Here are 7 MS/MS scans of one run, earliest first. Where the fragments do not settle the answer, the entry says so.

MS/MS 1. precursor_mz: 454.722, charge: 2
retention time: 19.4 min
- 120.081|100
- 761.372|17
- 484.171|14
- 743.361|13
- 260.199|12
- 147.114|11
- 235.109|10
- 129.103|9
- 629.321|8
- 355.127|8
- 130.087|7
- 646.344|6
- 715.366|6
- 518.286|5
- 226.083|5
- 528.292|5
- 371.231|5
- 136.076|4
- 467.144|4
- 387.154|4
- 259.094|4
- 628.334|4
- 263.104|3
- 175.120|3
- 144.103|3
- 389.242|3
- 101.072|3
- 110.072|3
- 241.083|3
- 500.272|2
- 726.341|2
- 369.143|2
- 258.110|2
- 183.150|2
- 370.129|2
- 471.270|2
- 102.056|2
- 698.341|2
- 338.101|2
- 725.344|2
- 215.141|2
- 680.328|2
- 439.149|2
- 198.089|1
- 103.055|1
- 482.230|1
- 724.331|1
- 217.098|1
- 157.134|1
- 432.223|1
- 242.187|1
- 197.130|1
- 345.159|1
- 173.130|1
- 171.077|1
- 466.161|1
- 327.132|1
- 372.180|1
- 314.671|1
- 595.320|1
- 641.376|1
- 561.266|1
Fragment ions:
101.072,imm Q
102.056,imm E
120.081,imm F
129.103,y1-18
130.087,y1-17
147.114,y1
235.109,a2
241.083,int(EE-18)
242.187,y2-18
258.110,int(QE)
259.094,int(EE)
260.199,y2
263.104,b2
314.671,y5-18^2
369.143,int(QEE-18)
371.231,y3-18
372.180,y6-18^2
387.154,int(QEE)
389.242,y3
500.272,y4-18
518.286,y4
628.334,y5-18
629.321,y5-17
646.344,y5
743.361,y6-18
761.372,y6
Putative peptide: FS(+27.99)QEEIK
Confidence: medium
Alternative assignments: (+27.99)-FSQEEIK (very low)
Too few site-determining ions to place the modification firmly.
Observed mass: 907.429 Da

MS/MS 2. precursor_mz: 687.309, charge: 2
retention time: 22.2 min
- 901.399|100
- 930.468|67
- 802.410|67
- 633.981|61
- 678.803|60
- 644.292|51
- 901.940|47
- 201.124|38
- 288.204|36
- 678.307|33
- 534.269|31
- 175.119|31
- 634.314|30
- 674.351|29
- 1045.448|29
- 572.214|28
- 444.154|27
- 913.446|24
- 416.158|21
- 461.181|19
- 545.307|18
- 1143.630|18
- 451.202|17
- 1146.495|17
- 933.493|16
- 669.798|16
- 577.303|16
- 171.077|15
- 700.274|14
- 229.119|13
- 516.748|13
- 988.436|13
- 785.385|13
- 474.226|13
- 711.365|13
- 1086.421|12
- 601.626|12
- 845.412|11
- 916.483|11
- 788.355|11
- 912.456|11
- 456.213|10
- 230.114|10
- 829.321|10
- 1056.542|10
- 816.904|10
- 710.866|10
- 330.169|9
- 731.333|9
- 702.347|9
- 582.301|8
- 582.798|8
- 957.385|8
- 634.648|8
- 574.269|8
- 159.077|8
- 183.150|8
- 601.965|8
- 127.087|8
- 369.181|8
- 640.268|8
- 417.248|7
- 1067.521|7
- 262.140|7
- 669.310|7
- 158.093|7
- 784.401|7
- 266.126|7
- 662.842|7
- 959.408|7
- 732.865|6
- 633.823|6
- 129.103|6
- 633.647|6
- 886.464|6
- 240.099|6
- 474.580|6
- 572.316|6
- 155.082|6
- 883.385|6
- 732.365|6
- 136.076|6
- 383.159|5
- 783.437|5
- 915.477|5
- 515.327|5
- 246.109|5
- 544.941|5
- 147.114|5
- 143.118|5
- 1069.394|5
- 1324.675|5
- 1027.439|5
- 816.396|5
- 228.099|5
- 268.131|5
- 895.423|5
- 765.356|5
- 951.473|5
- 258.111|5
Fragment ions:
136.076,imm Y
158.093,y1-17
175.119,y1
288.204,y2
416.158,a3
417.248,y3
444.154,b3
534.269,y8^2
545.307,y4
572.214,b4
674.351,y5
678.307,parent-18^2
678.803,parent-17^2
700.274,b5
784.401,y6-18
785.385,y6-17
802.410,y6
829.321,b6
912.456,y7-18
913.446,y7-17
930.468,y7
957.385,b7
1067.521,y8
1069.394,b8-17
1086.421,b8
Putative peptide: (+27.99)-YDHQQEQELR
Confidence: fairly high
Alternative assignments: none
PTMs: formylation on the N-terminus | Observed mass: 1372.603 Da

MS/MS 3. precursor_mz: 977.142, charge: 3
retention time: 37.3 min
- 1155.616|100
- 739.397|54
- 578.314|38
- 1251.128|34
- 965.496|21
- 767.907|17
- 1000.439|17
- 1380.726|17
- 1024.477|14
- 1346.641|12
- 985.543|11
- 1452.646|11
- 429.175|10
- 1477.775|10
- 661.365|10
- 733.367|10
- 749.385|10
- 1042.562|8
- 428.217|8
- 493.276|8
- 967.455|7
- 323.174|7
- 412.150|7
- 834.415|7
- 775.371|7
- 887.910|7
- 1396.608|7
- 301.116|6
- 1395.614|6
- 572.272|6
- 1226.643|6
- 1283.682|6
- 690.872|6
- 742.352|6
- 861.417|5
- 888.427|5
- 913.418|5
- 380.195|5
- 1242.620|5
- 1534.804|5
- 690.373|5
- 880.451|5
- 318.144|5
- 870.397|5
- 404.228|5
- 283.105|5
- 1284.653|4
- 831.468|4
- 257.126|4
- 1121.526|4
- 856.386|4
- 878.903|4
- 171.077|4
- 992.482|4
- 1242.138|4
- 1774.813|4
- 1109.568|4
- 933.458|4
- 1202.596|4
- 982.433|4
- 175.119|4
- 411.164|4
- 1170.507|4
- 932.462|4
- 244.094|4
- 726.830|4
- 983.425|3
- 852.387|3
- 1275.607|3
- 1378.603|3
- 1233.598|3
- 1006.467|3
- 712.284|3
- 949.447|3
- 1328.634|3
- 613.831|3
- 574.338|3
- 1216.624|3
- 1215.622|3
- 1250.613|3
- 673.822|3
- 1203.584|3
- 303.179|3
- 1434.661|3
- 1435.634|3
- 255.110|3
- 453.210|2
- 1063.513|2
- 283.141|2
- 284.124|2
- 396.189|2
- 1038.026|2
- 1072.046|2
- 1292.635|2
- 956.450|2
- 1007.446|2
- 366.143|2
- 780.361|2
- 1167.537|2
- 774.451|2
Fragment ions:
171.077,int(P(+15.99)G)
175.119,y1
244.094,b3
257.126,int(AGQ)
283.105,b4-18
283.141,int(GPQ)
301.116,b4
303.179,y3
323.174,int(PPGA)
380.195,int(PQGP)
396.189,int(P(+15.99)GPQ)
404.228,y4
411.164,b5-18
412.150,b5-17
428.217,int(P(+15.99)GEK)
429.175,b5
453.210,int(P(+15.99)GPQG)
493.276,y11^2
572.272,int(P(+15.99)GEKGS)
574.338,y6
578.314,y13^2
613.831,y14^2
661.365,y7
690.872,y16^2
726.830,b16^2
739.397,y17^2
767.907,y18^2
774.451,y8
831.468,y9
852.387,b19^2
856.386,b9
878.903,b20-18^2
880.451,y20^2
887.910,b20^2
913.418,b10
965.496,y22^2
982.433,b11-18
983.425,b11-17
985.543,y11
1000.439,b11
1042.562,y12
1155.616,y13
1170.507,b13
1226.643,y14
1242.138,y28-18^2
1242.620,y28-17^2
1251.128,y28^2
1283.682,y15
1378.603,b15-17
1380.726,y16
1395.614,b15
1396.608,b15 iso1
1435.634,b16-17
1452.646,b16
1477.775,y17
1534.804,y18
1774.813,b20
Putative peptide: GDAGQP(+15.99)GEKGSP(+15.99)GPQGPPGAP(+15.99)GPGGISGITGAR
Confidence: low
Alternative assignments: none
Observed mass: 2928.404 Da

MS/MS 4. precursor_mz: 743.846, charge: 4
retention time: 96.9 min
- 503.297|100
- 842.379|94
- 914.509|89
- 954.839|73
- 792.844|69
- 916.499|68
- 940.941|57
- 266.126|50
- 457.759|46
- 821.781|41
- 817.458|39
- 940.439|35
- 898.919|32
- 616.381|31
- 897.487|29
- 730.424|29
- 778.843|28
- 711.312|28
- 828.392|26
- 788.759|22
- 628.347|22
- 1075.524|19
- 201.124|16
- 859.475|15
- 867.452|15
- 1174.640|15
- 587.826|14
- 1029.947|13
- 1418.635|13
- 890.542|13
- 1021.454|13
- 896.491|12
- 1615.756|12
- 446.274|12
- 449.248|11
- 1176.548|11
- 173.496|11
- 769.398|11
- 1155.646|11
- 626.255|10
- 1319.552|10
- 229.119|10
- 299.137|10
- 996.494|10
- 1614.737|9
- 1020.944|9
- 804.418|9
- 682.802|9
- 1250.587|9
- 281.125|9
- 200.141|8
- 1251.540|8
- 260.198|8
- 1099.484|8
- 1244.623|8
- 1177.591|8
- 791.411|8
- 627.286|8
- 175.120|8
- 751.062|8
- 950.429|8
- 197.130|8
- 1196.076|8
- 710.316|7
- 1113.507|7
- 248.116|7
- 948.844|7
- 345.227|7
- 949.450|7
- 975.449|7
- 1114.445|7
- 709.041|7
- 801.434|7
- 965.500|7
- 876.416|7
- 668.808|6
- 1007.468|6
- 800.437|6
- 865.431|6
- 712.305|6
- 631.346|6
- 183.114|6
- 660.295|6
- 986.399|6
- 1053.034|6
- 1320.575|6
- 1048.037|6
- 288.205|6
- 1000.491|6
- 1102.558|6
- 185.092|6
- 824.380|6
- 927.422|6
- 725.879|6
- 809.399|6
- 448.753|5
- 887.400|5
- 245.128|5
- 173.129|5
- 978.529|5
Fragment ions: no assignments
Putative peptide: no peptide assigned
Observed mass: 2971.355 Da

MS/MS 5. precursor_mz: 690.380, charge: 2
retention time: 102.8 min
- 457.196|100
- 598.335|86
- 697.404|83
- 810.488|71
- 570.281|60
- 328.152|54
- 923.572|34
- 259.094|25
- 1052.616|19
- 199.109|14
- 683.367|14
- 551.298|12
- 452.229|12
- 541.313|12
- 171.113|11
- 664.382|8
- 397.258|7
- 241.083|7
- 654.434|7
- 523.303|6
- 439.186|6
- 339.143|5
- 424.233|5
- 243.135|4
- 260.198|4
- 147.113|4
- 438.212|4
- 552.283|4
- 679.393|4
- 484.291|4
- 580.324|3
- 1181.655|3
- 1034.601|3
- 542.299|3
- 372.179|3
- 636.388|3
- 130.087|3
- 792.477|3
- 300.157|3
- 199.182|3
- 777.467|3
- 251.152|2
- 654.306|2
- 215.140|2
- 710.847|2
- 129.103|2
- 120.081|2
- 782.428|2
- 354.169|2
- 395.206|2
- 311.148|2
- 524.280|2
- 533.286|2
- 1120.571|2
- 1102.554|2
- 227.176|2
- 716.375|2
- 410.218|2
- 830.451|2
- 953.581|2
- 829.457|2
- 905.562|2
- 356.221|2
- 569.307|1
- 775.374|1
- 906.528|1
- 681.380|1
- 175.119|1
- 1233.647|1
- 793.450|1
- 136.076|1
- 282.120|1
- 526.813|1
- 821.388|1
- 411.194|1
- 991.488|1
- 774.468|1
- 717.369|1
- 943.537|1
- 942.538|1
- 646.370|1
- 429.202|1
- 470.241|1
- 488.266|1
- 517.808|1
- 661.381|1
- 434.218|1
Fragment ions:
129.103,y1-18
130.087,y1-17
147.113,y1
171.113,a2
199.109,b2
199.182,int(LL-28)
215.140,int(LE-28)
227.176,int(LL)
241.083,int(EE-18)
243.135,int(LE)
251.152,int(HL)
259.094,int(EE)
260.198,y2
282.120,int(GSH)
300.157,a3
328.152,b3
339.143,int(GGSH)
354.169,int(LEE-18)
356.221,int(ELL)
372.179,int(LEE)
395.206,int(GSHL)
397.258,y3
429.202,a4
439.186,b4-18
457.196,b4
484.291,y4
517.808,y10-18^2
523.303,y5-18
524.280,y5-17
526.813,y10^2
541.313,y5
570.281,b5
580.324,y6-18
598.335,y6
679.393,y7-18
681.380,parent-18^2
683.367,b6
697.404,y7
782.428,b7
792.477,y8-18
810.488,y8
905.562,y9-18
923.572,y9
1034.601,y10-18
1052.616,y10
1102.554,b11-18
1120.571,b11
1181.655,y11
1233.647,b12
Putative peptide: (+27.99)-GLEELLVGGSHLK
Confidence: fairly high
Alternative assignments: none
PTMs: formylation on the N-terminus | Observed mass: 1378.745 Da

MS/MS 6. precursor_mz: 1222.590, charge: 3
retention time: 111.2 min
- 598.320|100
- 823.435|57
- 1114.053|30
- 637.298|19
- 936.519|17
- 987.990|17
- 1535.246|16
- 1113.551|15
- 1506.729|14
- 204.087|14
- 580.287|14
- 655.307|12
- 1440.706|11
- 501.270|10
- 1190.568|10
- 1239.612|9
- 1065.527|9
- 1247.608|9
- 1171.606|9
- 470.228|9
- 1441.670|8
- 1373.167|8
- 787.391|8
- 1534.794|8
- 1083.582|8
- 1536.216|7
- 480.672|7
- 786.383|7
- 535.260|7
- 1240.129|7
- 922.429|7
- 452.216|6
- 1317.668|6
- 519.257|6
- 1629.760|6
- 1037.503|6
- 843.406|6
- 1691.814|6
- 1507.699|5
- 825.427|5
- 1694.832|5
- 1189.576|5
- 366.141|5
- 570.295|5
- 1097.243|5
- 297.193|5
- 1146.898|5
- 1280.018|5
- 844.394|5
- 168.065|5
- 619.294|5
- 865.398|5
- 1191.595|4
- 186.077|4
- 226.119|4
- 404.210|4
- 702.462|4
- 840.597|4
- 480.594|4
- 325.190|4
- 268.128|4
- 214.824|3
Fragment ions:
226.119,int(PQ)
268.128,int(GPP(+15.99))
325.190,int(AGPV)
404.210,y3
452.216,int(PPQE)
501.270,y4
519.257,int(PP(+15.99)GPPG)
598.320,y5
637.298,b8-18
655.307,b8
823.435,y7
865.398,b10
922.429,b11
936.519,y8
987.990,y18^2
1083.582,y9
1113.551,y21^2
1114.053,y21^2 iso1
1190.568,y23^2
1317.668,y11
1691.814,b20
Putative peptide: TGDAGPVGPP(+15.99)GPP(+15.99)GPPGPPGPPSGGFDFSFLPQPPQEK
Confidence: very low
Alternative assignments: TGDAGPVGPP(+15.99)GPPGPP(+15.99)GPPGPPSGGFDFSFLPQPPQEK (very low)
Too few site-determining ions to place the modification firmly.
Observed mass: 3664.748 Da

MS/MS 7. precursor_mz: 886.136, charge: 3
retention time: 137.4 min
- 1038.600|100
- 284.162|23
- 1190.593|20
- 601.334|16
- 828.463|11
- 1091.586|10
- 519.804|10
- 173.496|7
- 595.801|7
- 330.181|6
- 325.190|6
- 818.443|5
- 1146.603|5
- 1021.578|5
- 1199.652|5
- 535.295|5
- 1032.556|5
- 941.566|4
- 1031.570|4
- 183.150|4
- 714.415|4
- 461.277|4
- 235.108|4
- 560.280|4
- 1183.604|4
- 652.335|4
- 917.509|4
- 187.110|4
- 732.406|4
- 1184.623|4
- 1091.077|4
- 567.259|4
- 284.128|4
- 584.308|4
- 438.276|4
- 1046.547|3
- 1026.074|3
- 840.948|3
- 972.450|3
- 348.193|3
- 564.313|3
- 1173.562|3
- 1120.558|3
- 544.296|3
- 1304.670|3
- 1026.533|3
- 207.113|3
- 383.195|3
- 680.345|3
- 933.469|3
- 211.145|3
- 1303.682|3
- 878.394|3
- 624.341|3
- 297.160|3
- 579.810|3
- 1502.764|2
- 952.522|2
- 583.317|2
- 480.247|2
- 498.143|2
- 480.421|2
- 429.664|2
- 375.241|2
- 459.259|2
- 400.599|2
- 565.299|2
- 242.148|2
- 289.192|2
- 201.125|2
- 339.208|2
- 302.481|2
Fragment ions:
183.150,int(PL-28)
187.110,int(SV)
201.125,b2
207.113,int(SF-28)
211.145,int(PL)
235.108,int(SF)
284.162,int(SVP)
325.190,int(PLN)
330.181,b3-18
348.193,b3
375.241,y3
438.276,int(PLNL)
461.277,b4
519.804,y9^2
560.280,b9^2
583.317,y5-18
584.308,y5-17
595.801,b10^2
601.334,y5
624.341,b5
652.335,b11^2
714.415,y6
828.463,y7
1021.578,y9-17
1038.600,y9
1146.603,y20-17^2
1173.562,b10-17
1190.593,b10
1303.682,b11
Putative peptide: LSFLYLDH(+15.99)NALESVPLNLPESLR
Confidence: medium
Alternative assignments: none
Observed mass: 2655.386 Da

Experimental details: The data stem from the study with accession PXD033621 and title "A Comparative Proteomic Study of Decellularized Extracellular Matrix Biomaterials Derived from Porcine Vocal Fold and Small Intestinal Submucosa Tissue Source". Taxonomy: Sus scrofa. Sample details: material: vocal fold; treatment: decellularized. Peptides were generated by digestion with trypsin. Spectra from Orbitrap Fusion.